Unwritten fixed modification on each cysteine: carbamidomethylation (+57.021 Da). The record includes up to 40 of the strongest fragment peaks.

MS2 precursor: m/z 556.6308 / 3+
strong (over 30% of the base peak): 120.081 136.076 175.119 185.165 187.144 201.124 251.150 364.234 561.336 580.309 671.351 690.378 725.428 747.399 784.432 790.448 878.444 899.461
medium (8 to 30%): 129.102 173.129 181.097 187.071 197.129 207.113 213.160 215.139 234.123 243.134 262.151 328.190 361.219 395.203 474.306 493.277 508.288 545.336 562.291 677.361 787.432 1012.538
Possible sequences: no peptide assigned
Observed mass: 1666.871 Da

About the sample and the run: Proteins were subjected to digestion with trypsin. Spectra from Q Exactive, fragmentation method HCD.